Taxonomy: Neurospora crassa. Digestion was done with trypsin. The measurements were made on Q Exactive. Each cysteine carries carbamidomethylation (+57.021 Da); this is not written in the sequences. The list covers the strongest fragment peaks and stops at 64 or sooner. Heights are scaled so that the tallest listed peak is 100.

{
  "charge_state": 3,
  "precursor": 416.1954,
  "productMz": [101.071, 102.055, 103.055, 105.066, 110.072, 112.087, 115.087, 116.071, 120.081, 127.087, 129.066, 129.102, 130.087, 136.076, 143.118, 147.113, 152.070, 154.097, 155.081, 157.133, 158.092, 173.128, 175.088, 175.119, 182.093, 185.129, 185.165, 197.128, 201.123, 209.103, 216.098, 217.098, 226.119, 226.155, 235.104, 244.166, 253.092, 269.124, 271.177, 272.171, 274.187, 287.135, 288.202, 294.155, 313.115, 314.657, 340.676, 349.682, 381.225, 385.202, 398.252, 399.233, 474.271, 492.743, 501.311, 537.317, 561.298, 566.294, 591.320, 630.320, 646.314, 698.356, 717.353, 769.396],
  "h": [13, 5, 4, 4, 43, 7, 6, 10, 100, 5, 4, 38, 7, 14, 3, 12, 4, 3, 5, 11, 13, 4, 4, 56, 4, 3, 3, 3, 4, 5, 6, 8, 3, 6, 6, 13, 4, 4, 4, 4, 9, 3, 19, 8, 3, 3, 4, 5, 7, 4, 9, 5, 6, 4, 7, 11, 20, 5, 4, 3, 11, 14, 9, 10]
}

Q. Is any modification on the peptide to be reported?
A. Nope.

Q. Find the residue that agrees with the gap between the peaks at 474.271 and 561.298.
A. Observed 87.027, residue mass 87.032, matched to serine (S).

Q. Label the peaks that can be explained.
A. 175.119 (y1), 288.202 (y2), 474.271 (y4), 561.298 (y5), 698.356 (y6), 349.682 (y6^2), 769.396 (y7), 385.202 (y7^2), 492.743 (y9^2), 158.092 (y1-NH3), 271.177 (y2-NH3), 399.233 (y3-H2O), 340.676 (y6-H2O^2), 235.104 (a2), 209.103 (int. AH), 216.098 (int. SQ), 269.124 (int. SQA-H2O), 287.135 (int. SQA), 101.071 (imm Q), 102.055 (imm E), 110.072 (imm H), 112.087 (imm R-NH3), 120.081 (imm F)

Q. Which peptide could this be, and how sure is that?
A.
1. FDSQAHSGEIR - 90%

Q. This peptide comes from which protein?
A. WD repeat containing protein 57 (NCU09843, Q7S0G9), residues 97 to 107.

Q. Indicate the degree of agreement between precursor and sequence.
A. The error is -7.6 ppm relative to the theoretical m/z of 416.1985.

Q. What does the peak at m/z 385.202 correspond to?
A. The ion y7^2 gives the peak at m/z 385.202; it corresponds to the last 7 residues (AHSGEIR), charge 2+.

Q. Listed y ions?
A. y1, y2, y4, y5, y6, y7 and y9.